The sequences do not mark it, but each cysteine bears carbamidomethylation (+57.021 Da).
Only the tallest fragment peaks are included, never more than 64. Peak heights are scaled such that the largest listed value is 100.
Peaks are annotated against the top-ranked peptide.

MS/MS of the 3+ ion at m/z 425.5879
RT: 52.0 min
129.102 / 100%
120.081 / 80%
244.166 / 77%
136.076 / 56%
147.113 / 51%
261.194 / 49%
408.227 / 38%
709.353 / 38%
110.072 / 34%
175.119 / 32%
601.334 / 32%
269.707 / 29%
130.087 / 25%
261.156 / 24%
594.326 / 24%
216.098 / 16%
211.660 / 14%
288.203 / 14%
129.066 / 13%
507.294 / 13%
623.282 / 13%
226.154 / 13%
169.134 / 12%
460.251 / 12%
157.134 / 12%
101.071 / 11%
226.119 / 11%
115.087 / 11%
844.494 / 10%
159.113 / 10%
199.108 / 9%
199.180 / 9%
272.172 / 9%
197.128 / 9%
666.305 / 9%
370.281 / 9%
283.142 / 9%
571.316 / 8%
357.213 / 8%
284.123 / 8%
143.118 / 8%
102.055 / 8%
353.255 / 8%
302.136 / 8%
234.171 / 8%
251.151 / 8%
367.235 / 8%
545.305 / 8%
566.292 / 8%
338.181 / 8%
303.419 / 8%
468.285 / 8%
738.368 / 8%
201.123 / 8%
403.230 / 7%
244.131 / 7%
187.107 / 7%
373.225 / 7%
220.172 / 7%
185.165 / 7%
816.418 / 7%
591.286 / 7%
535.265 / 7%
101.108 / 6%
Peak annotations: y1 147.113; y2 261.156; y3 408.227; y4 507.294; y5 594.326; y6 709.353; b2++ 129.102; b3 370.281; b4++ 234.171; y1-NH3 130.087; y2-NH3 244.131; b3-NH3 353.255; a1 101.108; int. VDS-H2O 284.123; int. VDS 302.136; immonium F 120.081
Shortlist:
  KKLPVDSVFNK (99%)
Formula: C59H99N15O16
Precursor error: +1.9 ppm
Bond coverage: 9 of 10
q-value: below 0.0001
Protein: RNA-binding protein 25 (RBM25, P49756)

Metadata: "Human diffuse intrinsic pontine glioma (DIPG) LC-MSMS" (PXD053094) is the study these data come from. The sample derives from Homo sapiens. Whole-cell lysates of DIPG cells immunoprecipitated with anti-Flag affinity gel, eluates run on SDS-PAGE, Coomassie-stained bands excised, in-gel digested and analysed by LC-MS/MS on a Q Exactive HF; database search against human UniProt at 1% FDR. Recorded for this sample: material: anti-Flag immunoprecipitate from whole-cell lysate; extract: Flag affinity pull-down, SDS-PAGE gel bands. The digest was prepared with trypsin. Note that the data were acquired on Q Exactive HF with HCD fragmentation.